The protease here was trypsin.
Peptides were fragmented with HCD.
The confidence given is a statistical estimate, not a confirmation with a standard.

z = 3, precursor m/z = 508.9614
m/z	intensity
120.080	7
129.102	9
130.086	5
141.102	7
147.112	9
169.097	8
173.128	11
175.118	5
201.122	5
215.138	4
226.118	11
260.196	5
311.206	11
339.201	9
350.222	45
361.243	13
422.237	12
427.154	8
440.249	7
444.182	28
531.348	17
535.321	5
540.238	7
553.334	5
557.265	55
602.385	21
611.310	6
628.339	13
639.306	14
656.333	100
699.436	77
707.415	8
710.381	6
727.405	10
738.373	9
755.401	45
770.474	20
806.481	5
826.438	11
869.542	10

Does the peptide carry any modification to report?
Yes, the peptide has carbamylation on the N-terminus.

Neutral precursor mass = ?
1523.862 Da; that is (m/z − 1.00728) times 3.

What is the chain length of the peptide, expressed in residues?
Peptide length = 14 residues.

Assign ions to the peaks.
ion	m/z
y(1)	147.112
y(2)	260.196
y(3)	361.243
y(5)	531.348
y(6)	602.385
y(7)	699.436
y(7)++	350.222
y(8)	770.474
y(9)	869.542
b(3)	444.182
b(4)	557.265
b(5)	656.333
b(6)	755.401
b(7)	826.438
y(1)-H2O	129.102
y(1)-NH3	130.086
b(3)-NH3	427.154
b(4)-NH3	540.238
b(5)-NH3	639.306
b(6)-NH3	738.373
a(5)	628.339
a(6)	727.405
int AP-CO	141.102
int AP	169.097
int IT	215.138
int PAG	226.118
int VAPA	339.201
int PAGIT	440.249
int PAGITL	553.334

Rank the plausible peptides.
1. [Carbamyl]-REDLVVAPAGITLK (confidence 99%)

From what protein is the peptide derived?
Inosine-5'-monophosphate dehydrogenase 2 (IMPDH2, P12268), residues 182 to 195.

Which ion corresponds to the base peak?
The ion b(5) accounts for m/z 656.333: the first 5 residues (REDLV), charge 1+.

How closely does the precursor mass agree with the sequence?
Error -3.1 ppm vs. calculated m/z 508.9630.

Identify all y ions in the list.
y1, y2, y3, y5, y6, y7, y8 and y9.